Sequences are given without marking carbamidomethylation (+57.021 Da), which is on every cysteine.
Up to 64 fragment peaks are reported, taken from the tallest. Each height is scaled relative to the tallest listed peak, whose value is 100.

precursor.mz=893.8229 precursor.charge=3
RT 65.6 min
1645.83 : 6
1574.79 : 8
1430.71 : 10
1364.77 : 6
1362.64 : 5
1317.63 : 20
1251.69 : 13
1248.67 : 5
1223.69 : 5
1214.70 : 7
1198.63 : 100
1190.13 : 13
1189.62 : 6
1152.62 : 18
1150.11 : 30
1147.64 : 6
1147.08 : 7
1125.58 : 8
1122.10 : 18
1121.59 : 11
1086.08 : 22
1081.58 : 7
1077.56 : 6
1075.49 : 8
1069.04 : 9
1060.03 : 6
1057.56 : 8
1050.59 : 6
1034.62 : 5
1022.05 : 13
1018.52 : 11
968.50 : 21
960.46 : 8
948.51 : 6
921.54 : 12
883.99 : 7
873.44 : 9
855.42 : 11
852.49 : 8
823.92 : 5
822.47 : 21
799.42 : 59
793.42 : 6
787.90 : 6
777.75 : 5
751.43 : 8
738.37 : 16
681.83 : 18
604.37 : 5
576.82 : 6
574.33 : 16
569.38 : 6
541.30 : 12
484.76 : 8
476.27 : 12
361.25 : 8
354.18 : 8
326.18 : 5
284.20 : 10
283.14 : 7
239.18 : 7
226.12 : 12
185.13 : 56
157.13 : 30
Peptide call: ALVPGAGAFEVRAYNELVAFKDTIK
Est. probability: 0.99
Calculated monoisotopic mass: 2678.4432 Da; Precursor error: +1.4 ppm; Bond coverage: 16 of 24; Protein match: Chaperonin containing TCP1 subunit 6 (CCT6, Q9VXQ5); Position in protein: 408-432
Fragment assignments:
1645.83 : 6 (b16+)
1574.79 : 8 (?)
1430.71 : 10 (?)
1364.77 : 6 (?)
1362.64 : 5 (?)
1317.63 : 20 (?)
1251.69 : 13 (?)
1248.67 : 5 (?)
1223.69 : 5 (?)
1214.70 : 7 (?)
1198.63 : 100 (y22++)
1190.13 : 13 (y22-NH3++)
1189.62 : 6 (y22-H2O++)
1152.62 : 18 (?)
1150.11 : 30 (y21++)
1147.64 : 6 (?)
1147.08 : 7 (?)
1125.58 : 8 (?)
1122.10 : 18 (y20++ iso1)
1121.59 : 11 (y20++)
1086.08 : 22 (y19++)
1081.58 : 7 (?)
1077.56 : 6 (y19-NH3++)
1075.49 : 8 (?)
1069.04 : 9 (?)
1060.03 : 6 (?)
1057.56 : 8 (y18++)
1050.59 : 6 (?)
1034.62 : 5 (y9+)
1022.05 : 13 (y17++)
1018.52 : 11 (?)
968.50 : 21 (?)
960.46 : 8 (?)
948.51 : 6 (y16++)
921.54 : 12 (y8+)
883.99 : 7 (y15++)
873.44 : 9 (?)
855.42 : 11 (?)
852.49 : 8 (?)
823.92 : 5 (?)
822.47 : 21 (y7+)
799.42 : 59 (y22+++)
793.42 : 6 (?)
787.90 : 6 (?)
777.75 : 5 (?)
751.43 : 8 (y6+)
738.37 : 16 (?)
681.83 : 18 (?)
604.37 : 5 (y5+)
576.82 : 6 (?)
574.33 : 16 (?)
569.38 : 6 (?)
541.30 : 12 (?)
484.76 : 8 (?)
476.27 : 12 (y4+)
361.25 : 8 (y3+)
354.18 : 8 (int(PGAGA))
326.18 : 5 (?)
284.20 : 10 (b3+)
283.14 : 7 (int(PGAG))
239.18 : 7 (?)
226.12 : 12 (int(PGA))
185.13 : 56 (b2+)
157.13 : 30 (a2+)
Likely co-fragmented peptide: MRYVAAYLLAVLGGKDSPANSDLEK/3 at m/z 894.47, with b7+ 855.42, y9+ 960.46, b8+ 968.50, y10+ 1075.49, b9+ 1081.58, b10+ 1152.62, b11+ 1251.69, y13+ 1317.63, b12+ 1364.77, y14+ 1430.71

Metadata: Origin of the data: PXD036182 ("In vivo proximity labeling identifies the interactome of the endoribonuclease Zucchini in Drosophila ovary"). Derived from Drosophila melanogaster. Sample details: material: ovary; genotype: transgenic Zucchini-TurboID; treatment: bait: Zucchini-TurboID; extract: streptavidin-enriched biotinylated peptides. The peptides result from digestion with trypsin. Mass spectrometer Orbitrap Eclipse, fragmentation HCD.